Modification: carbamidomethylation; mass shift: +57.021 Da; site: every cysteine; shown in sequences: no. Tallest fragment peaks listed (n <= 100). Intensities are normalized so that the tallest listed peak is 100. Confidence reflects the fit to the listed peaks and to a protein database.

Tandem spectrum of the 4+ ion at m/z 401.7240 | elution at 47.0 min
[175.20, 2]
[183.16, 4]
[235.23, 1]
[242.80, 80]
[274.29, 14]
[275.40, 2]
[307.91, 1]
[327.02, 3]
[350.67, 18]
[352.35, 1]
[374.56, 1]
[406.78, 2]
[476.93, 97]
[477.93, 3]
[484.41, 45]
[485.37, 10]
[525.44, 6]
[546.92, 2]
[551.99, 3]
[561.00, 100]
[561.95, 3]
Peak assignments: y1 +R at 175.20, y2 +V at 274.29, y4 +PI at 484.41, y4++ at 242.80, b9++ at 525.44, b9+++ at 350.67, b10++ +A at 561.00, b10-H2O++ at 551.99, y4 isotope at 485.37
Assignment: CK[Methyl]VHNEGLPAPIVR
Confidence in the match: 0.50
Close rivals: CKVHNE[Methyl]GLPAPIVR 0.35
Source protein: Ig-like domain-containing protein (A0A3Q1M3L6); Protein's organism: Bos taurus

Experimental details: Sample origin: Bos taurus. Recorded for this sample: material: follicular fluid extracellular vesicles; setting: small antral follicles 3-6 mm; extract: SDS-PAGE 10 bands, in-gel trypsin digest. Proteins were digested with trypsin. Instrument of acquisition: LTQ Orbitrap Velos. Fragments were measured at unit resolution, so match them within 0.5 m/z.